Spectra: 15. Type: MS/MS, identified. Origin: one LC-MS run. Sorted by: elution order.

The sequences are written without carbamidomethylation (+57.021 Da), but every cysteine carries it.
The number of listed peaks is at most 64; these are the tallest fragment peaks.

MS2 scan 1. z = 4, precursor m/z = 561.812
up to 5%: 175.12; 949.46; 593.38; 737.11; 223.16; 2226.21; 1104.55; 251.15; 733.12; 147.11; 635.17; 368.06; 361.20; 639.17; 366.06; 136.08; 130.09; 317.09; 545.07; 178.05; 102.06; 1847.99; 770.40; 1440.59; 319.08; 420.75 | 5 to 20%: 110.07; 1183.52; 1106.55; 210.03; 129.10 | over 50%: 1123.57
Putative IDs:
1. HIQPVHKTEITTEHPVLHK 90%
Matched intensity: 18%
Observed mass: 2243.219 Da
Peak identities: [(102.06, "Imm-E"), (110.07, "Imm-H"), (129.10, "y1-H2O"), (130.09, "y1-NH3"), (147.11, "y1"), (223.16, "a2"), (251.15, "b2"), (361.20, "b3-H2O"), (420.75, "b7^2+"), (593.38, "y5"), (1847.99, "b16")]

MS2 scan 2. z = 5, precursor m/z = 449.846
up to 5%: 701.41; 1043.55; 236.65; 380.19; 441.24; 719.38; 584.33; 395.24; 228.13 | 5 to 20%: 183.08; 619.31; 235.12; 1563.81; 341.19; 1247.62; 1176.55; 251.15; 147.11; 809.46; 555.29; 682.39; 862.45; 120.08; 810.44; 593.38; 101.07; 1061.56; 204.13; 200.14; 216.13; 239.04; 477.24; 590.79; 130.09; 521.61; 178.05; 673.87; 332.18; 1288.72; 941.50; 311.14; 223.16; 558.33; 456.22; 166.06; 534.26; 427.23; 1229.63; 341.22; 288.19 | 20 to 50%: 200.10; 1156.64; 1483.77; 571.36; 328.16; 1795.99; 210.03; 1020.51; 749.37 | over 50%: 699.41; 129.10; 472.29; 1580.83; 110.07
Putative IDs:
1. HIEPIHKTEVTTEHPVLHK 90%
Matched intensity: 20%
Observed mass: 2244.194 Da
Peak identities: [(110.07, "Imm-H"), (129.10, "y1-H2O"), (130.09, "y1-NH3"), (147.11, "y1"), (223.16, "a2"), (251.15, "b2"), (380.19, "b3"), (477.24, "b4"), (593.38, "y5"), (1043.55, "y9-H2O"), (1061.56, "y9")]

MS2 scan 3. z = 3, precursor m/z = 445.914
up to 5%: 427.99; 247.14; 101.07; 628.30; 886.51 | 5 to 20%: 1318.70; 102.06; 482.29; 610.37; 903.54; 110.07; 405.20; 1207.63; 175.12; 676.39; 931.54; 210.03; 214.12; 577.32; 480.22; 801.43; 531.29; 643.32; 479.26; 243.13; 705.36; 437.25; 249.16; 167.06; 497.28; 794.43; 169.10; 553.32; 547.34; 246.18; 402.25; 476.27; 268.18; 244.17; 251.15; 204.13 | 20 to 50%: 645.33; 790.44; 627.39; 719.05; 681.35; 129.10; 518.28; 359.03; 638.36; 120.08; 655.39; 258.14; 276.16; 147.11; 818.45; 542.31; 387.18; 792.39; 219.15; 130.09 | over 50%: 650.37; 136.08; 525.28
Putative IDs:
1. KRQELYLEEK 99%
Matched intensity: 49%
Observed mass: 1334.720 Da
Peak identities: [(101.07, "Imm-Q"), (102.06, "Imm-E"), (129.10, "y1-H2O"), (130.09, "y1-NH3"), (136.08, "Imm-Y"), (147.11, "y1"), (258.14, "y2-H2O"), (268.18, "b2-NH3"), (276.16, "y2"), (387.18, "y3-H2O"), (405.20, "y3"), (518.28, "y4"), (525.28, "b4-NH3"), (542.31, "b4"), (627.39, "a5"), (638.36, "b5-NH3"), (655.39, "b5"), (681.35, "y5"), (794.43, "y6"), (801.43, "b6-NH3"), (818.45, "b6"), (903.54, "a7"), (931.54, "b7"), (1207.63, "y9")]

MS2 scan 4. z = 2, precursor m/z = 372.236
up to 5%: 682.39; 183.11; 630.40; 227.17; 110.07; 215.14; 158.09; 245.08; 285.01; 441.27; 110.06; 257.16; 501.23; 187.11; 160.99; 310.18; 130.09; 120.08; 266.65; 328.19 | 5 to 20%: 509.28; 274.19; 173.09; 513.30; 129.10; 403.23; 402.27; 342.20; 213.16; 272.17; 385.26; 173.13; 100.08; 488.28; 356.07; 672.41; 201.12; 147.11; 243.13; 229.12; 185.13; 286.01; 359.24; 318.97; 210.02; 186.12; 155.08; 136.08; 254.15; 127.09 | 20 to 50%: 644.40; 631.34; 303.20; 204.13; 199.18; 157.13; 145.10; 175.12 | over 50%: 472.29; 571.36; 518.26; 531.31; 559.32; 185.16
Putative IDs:
1. VLEVVGK 99%
Matched intensity: 30%
Observed mass: 742.457 Da
Peak identities: [(129.10, "y1-H2O"), (130.09, "y1-NH3"), (147.11, "y1"), (185.16, "a2"), (186.12, "y2-H2O"), (187.11, "y2-NH3"), (204.13, "y2"), (213.16, "b2"), (303.20, "y3"), (310.18, "int(EVV-H2O)"), (328.19, "int(EVV)"), (342.20, "b3"), (402.27, "y4"), (441.27, "b4"), (513.30, "y5-H2O"), (531.31, "y5"), (644.40, "y6")]

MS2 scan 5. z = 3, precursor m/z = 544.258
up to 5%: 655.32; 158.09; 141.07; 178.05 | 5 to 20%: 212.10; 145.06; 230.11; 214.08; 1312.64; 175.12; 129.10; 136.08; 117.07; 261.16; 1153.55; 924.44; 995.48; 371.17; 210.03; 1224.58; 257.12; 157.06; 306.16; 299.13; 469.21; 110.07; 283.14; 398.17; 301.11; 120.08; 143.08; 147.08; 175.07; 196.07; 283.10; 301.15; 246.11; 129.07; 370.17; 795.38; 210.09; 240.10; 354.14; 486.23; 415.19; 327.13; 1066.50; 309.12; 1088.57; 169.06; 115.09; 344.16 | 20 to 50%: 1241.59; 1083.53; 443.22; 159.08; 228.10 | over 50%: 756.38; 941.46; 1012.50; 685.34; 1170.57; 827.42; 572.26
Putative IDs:
1. GSSSAASAANAAIEHMR 99%
Matched intensity: 82%
Observed mass: 1629.752 Da
Peak identities: [(110.07, "Imm-H"), (115.09, "int(AA-CO)"), (117.07, "a2"), (141.07, "int(SA-H2O)"), (143.08, "int(AA)"), (145.06, "b2"), (147.08, "int(SS-CO)"), (157.06, "int(SS-H2O)"), (158.09, "y1-NH3"), (159.08, "int(SA)"), (175.07, "int(SS)"), (175.12, "y1"), (212.10, "int(SAA-H2O)"), (214.08, "b3-H2O"), (228.10, "int(SSA-H2O)"), (230.11, "int(SAA)"), (246.11, "int(SSA)"), (257.12, "int(AAN)"), (301.11, "b4-H2O"), (301.15, "int(AASA)"), (306.16, "y2"), (344.16, "int(SAAN)"), (443.22, "y3"), (572.26, "y4"), (685.34, "y5"), (756.38, "y6"), (827.42, "y7"), (924.44, "y8-NH3"), (941.46, "y8"), (995.48, "y9-NH3"), (1012.50, "y9"), (1066.50, "y10-NH3"), (1083.53, "y10"), (1153.55, "y11-NH3"), (1170.57, "y11"), (1224.58, "y12-NH3"), (1241.59, "y12"), (1312.64, "y13")]

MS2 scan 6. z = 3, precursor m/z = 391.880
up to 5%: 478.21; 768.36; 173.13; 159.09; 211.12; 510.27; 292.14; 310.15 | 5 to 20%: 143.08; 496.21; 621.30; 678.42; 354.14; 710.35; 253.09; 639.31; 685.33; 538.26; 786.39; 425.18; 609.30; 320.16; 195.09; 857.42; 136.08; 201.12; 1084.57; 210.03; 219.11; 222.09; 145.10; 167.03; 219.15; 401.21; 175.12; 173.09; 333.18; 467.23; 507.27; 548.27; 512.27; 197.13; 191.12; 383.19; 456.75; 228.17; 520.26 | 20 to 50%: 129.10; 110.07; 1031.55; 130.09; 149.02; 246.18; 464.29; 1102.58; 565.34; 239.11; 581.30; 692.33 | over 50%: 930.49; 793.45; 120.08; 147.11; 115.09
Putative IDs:
1. AATHDLTAFVK 99%
Matched intensity: 71%
Observed mass: 1172.618 Da
Peak identities: [(110.07, "Imm-H"), (115.09, "a2"), (120.08, "Imm-F"), (129.10, "y1-H2O"), (130.09, "y1-NH3"), (143.08, "b2"), (145.10, "int(AT-CO)"), (147.11, "y1"), (173.09, "int(AT)"), (191.12, "int(AF-CO)"), (197.13, "y3^2+"), (211.12, "int(TH-CO)"), (219.11, "int(AF)"), (228.17, "y2-H2O"), (239.11, "int(TH)"), (246.18, "y2"), (253.09, "int(HD)"), (292.14, "int(ATH-H2O)"), (310.15, "int(ATH)"), (320.16, "int(TAF)"), (354.14, "int(THD)"), (401.21, "int(DLTA)"), (425.18, "int(ATHD)"), (456.75, "y8-H2O^2+"), (464.29, "y4"), (467.23, "int(THDL)"), (478.21, "b5-H2O"), (496.21, "b5"), (507.27, "y9-H2O^2+"), (565.34, "y5"), (581.30, "a6"), (609.30, "b6"), (678.42, "y6"), (692.33, "b7-H2O"), (710.35, "b7"), (793.45, "y7"), (1031.55, "y9"), (1084.57, "y10-H2O"), (1102.58, "y10")]

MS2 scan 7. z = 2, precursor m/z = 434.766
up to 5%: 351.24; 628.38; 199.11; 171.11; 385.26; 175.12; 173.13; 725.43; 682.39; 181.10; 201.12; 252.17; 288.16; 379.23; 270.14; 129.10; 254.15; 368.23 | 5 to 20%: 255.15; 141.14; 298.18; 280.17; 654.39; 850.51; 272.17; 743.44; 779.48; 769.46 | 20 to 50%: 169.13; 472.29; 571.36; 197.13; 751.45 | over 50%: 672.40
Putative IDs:
1. (ac)-QLLSLPR 98%
Matched intensity: 18%
Observed mass: 867.517 Da
Peak identities: [(175.12, "y1"), (255.15, "y2-NH3"), (272.17, "y2"), (368.23, "y3-NH3"), (379.23, "b3-H2O"), (385.26, "y3"), (472.29, "y4")]

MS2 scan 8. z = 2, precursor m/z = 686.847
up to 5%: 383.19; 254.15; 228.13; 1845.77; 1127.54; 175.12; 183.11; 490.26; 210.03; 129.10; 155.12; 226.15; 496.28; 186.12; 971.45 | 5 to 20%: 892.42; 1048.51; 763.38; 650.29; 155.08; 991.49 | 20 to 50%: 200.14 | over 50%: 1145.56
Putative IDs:
1. NIPGVELCSVER 99%
Matched intensity: 93%
Observed mass: 1371.679 Da
Peak identities: [(155.08, "int(PG)"), (175.12, "y1"), (200.14, "a2"), (228.13, "b2"), (254.15, "int(PGV)"), (383.19, "int(PGVE)"), (490.26, "y4"), (496.28, "int(PGVEL)"), (650.29, "y5"), (763.38, "y6"), (892.42, "y7"), (991.49, "y8"), (1048.51, "y9"), (1127.54, "y10-H2O"), (1145.56, "y10")]

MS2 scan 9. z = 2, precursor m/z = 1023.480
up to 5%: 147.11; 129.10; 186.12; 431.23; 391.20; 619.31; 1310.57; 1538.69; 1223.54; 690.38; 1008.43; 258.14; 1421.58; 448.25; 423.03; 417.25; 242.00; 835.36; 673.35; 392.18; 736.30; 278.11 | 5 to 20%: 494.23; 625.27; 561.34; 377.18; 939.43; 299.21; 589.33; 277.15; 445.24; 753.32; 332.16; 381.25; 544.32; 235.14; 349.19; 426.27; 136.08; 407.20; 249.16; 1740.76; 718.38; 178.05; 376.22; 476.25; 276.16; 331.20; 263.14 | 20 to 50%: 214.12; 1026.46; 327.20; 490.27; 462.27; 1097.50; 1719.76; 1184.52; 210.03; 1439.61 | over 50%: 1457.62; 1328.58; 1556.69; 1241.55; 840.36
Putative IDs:
1. GGVLYVESGSASVSQMSMEK 99%
Matched intensity: 85%
Observed mass: 2044.945 Da
Peak identities: [(129.10, "y1-H2O"), (136.08, "Imm-Y"), (147.11, "y1"), (186.12, "a3"), (214.12, "b3"), (235.14, "int(YV-CO)"), (249.16, "int(LY-CO)"), (258.14, "y2-H2O"), (263.14, "int(YV)"), (276.16, "y2"), (277.15, "int(LY)"), (299.21, "a4"), (327.20, "b4"), (376.22, "int(VLY)"), (392.18, "int(YVE)"), (407.20, "y3"), (462.27, "a5"), (490.27, "b5"), (494.23, "y4"), (561.34, "a6"), (589.33, "b6"), (625.27, "y5"), (690.38, "a7"), (718.38, "b7"), (736.30, "y6-NH3"), (753.32, "y6"), (840.36, "y7"), (939.43, "y8"), (1026.46, "y9"), (1097.50, "y10"), (1184.52, "y11"), (1223.54, "y12-H2O"), (1241.55, "y12"), (1310.57, "y13-H2O"), (1328.58, "y13"), (1439.61, "y14-H2O"), (1457.62, "y14"), (1538.69, "y15-H2O"), (1556.69, "y15"), (1719.76, "y16")]

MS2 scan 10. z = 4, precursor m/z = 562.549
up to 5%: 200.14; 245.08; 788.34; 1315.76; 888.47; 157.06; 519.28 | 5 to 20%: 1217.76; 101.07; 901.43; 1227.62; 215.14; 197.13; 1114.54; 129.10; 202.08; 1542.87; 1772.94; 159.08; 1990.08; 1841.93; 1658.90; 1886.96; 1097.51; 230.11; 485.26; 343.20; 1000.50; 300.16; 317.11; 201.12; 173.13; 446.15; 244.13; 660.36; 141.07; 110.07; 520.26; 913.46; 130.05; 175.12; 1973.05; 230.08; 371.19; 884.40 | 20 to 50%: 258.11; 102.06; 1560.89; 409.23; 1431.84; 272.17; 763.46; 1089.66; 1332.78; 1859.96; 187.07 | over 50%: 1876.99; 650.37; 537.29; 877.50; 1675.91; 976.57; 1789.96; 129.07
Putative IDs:
1. AGELSNDEVDKIVNIIQHPR 99%
Matched intensity: 87%
Observed mass: 2246.167 Da
Peak identities: [(101.07, "a2"), (102.06, "Imm-E"), (110.07, "Imm-H"), (129.07, "b2"), (159.08, "int(GE-CO)"), (173.13, "int(LS-CO)"), (175.12, "y1"), (187.07, "int(GE)"), (201.12, "int(LS)"), (202.08, "int(SN)"), (230.08, "int(ND)"), (230.11, "a3"), (244.13, "int(DK)"), (245.08, "int(DE)"), (258.11, "b3"), (272.17, "y2"), (300.16, "int(GEL)"), (317.11, "int(SND)"), (343.20, "a4"), (371.19, "b4"), (409.23, "y3"), (446.15, "int(SNDE)"), (519.28, "y4-H2O"), (520.26, "y4-NH3"), (537.29, "y4"), (650.37, "y5"), (763.46, "y6"), (877.50, "y7"), (976.57, "y8"), (1089.66, "y9"), (1217.76, "y10"), (1315.76, "y11-NH3"), (1332.78, "y11"), (1431.84, "y12"), (1542.87, "y13-H2O"), (1560.89, "y13"), (1658.90, "y14-NH3"), (1675.91, "y14"), (1772.94, "y15-NH3"), (1789.96, "y15"), (1859.96, "y16-NH3"), (1876.99, "y16"), (1973.05, "y17-NH3"), (1990.08, "y17")]

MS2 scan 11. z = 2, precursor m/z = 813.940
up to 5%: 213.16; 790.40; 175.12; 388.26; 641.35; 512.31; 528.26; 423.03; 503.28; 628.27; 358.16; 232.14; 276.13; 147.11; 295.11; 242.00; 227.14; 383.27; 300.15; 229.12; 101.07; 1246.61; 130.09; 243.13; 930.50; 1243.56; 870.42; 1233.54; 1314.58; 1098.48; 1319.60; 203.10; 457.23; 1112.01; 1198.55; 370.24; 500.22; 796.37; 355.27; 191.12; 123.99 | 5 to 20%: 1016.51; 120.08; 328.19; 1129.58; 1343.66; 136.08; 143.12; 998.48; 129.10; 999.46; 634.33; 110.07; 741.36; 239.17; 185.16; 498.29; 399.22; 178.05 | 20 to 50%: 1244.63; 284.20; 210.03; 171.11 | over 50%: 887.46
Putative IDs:
1. AVLVDLEPGVMDQIK 99%
Matched intensity: 69%
Observed mass: 1625.865 Da
Peak identities: [(101.07, "Imm-Q"), (129.10, "y1-H2O"), (130.09, "y1-NH3"), (143.12, "a2"), (147.11, "y1"), (171.11, "b2"), (185.16, "int(VL-CO)"), (213.16, "int(VL)"), (229.12, "int(DL)"), (243.13, "int(LE)"), (284.20, "b3"), (328.19, "int(LVD)"), (355.27, "a4"), (358.16, "int(DLE)"), (370.24, "y3-H2O"), (383.27, "b4"), (388.26, "y3"), (457.23, "int(VDLE)"), (498.29, "b5"), (500.22, "int(PGVMD)"), (503.28, "y4"), (628.27, "int(PGVMDQ)"), (634.33, "y5"), (790.40, "y7"), (870.42, "y8-NH3"), (887.46, "y8"), (998.48, "y9-H2O"), (1016.51, "y9"), (1129.58, "y10"), (1244.63, "y11"), (1343.66, "y12")]

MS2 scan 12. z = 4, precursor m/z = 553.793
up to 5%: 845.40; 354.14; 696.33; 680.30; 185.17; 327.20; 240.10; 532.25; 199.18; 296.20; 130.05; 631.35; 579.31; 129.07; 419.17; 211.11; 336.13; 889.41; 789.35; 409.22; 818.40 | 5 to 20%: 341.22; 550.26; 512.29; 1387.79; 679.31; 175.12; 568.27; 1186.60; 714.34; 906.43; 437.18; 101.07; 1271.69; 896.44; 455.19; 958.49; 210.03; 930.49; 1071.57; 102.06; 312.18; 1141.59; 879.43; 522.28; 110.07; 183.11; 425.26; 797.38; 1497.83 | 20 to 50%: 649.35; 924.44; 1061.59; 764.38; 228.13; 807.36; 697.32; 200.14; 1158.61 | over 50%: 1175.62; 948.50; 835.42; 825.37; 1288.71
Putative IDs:
1. ESHTLEQVINLLADHSIHR 99%
Matched intensity: 88%
Observed mass: 2211.143 Da
Peak identities: [(101.07, "Imm-Q"), (102.06, "a1"), (110.07, "Imm-H"), (175.12, "y1"), (200.14, "int(QV-CO)"), (228.13, "int(QV)"), (312.18, "y2"), (327.20, "int(VIN)"), (336.13, "b3-H2O"), (341.22, "int(QVI)"), (354.14, "b3"), (425.26, "y3"), (437.18, "b4-H2O"), (455.19, "b4"), (512.29, "y4"), (550.26, "b5-H2O"), (568.27, "b5"), (579.31, "y10-H2O^2+"), (631.35, "y5-H2O"), (649.35, "y5"), (679.31, "b6-H2O"), (697.32, "b6"), (764.38, "y6"), (797.38, "a7"), (807.36, "b7-H2O"), (825.37, "b7"), (835.42, "y7"), (896.44, "a8"), (906.43, "b8-H2O"), (924.44, "b8"), (930.49, "y8-H2O"), (948.50, "y8"), (1061.59, "y9"), (1158.61, "y10-NH3"), (1175.62, "y10"), (1271.69, "y11-NH3"), (1288.71, "y11"), (1387.79, "y12"), (1497.83, "y13-H2O")]

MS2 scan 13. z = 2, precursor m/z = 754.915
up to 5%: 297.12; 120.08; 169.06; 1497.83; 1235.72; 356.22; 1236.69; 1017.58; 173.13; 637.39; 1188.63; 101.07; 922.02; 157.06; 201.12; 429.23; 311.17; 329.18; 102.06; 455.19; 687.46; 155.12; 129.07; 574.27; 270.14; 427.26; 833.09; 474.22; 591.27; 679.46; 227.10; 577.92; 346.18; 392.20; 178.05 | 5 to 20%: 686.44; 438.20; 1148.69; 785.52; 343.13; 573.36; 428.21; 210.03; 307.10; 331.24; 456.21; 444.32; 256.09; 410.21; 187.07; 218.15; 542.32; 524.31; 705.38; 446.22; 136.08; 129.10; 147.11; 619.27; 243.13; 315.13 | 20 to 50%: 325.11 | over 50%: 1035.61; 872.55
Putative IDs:
1. EGSSLYSVIELLAK 99%
Matched intensity: 67%
Observed mass: 1507.815 Da
Peak identities: [(102.06, "a1"), (129.10, "y1-H2O"), (136.08, "Imm-Y"), (147.11, "y1"), (169.06, "b2-H2O"), (187.07, "b2"), (201.12, "y2-NH3"), (218.15, "y2"), (243.13, "int(IE)"), (256.09, "b3-H2O"), (331.24, "y3"), (343.13, "b4-H2O"), (356.22, "int(IEL)"), (427.26, "int(ELLA)"), (429.23, "int(SVIE)"), (444.32, "y4"), (446.22, "a5"), (456.21, "b5-H2O"), (474.22, "b5"), (573.36, "y5"), (619.27, "b6-H2O"), (686.44, "y6"), (785.52, "y7"), (872.55, "y8"), (1035.61, "y9"), (1148.69, "y10"), (1235.72, "y11")]

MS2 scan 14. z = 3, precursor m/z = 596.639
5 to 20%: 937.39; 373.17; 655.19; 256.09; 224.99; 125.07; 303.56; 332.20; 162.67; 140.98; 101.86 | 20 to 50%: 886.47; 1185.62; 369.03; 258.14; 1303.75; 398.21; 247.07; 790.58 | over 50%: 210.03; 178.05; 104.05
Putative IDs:
1. MDSAVVDALDILFHNK 90%
Matched intensity: 36%
Observed mass: 1786.895 Da
Peak identities: [(104.05, "Imm-M"), (247.07, "b2"), (258.14, "int(SAV)"), (398.21, "y3"), (886.47, "y7"), (1185.62, "y10")]

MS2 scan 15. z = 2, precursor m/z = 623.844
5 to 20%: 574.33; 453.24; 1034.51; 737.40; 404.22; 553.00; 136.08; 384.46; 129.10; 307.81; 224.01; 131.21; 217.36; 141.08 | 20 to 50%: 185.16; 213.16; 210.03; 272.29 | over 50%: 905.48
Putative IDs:
1. IVEPAYGLGATR 90%
Matched intensity: 69%
Observed mass: 1245.673 Da
Peak identities: [(136.08, "Imm-Y"), (185.16, "a2"), (213.16, "b2"), (404.22, "y4"), (453.24, "y9^2+"), (574.33, "y6"), (737.40, "y7"), (905.48, "y9"), (1034.51, "y10")]

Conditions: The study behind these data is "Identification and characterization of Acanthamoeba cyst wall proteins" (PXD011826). Origin (species): Acanthamoeba castellanii str. Neff. Proteomic identification of cyst wall proteins of Acanthamoeba castellanii from purified mature cyst walls. Biological replicates were digested in solution or in gel with trypsin or chymotrypsin and analysed by LC-MS/MS to identify lectin families. Conditions of this sample: strain: Neff; material: purified mature cyst walls. The proteins had been digested by trypsin.